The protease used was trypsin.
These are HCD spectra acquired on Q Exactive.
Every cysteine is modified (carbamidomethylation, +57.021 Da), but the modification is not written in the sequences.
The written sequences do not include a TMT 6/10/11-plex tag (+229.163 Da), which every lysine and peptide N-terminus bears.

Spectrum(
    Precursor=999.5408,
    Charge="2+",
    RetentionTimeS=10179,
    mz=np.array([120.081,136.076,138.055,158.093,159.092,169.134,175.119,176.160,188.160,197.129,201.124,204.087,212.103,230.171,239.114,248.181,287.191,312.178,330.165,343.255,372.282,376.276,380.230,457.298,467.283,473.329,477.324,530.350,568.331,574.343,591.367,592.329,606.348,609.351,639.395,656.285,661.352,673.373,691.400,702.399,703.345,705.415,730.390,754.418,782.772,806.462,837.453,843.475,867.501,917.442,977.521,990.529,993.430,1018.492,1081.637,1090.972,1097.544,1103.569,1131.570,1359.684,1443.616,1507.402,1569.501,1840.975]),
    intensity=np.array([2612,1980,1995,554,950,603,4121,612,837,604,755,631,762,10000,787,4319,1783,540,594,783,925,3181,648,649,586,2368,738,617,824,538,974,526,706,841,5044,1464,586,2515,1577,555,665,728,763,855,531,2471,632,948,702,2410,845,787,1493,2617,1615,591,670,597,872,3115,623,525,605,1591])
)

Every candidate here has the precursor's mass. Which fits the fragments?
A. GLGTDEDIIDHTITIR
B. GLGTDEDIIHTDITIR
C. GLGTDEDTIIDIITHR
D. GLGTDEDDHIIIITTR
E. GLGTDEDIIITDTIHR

Candidate C, GLGTDEDTIIDIITHR.

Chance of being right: 99%
Assignments: 158.093 [y1-NH3], 175.119 [y1], 230.171 [tag ion], 287.191 [b1], 312.178 [y2], 330.165 [DTI internal], 372.282 [a2], 457.298 [b3], 639.395 [y5], 673.373 [b5], 754.418 [y6], 867.501 [y7], 917.442 [b7], 990.529 [precursor-H2O(2+)], 1018.492 [b8], 1081.637 [y9], 1131.570 [b9], 1359.684 [b11]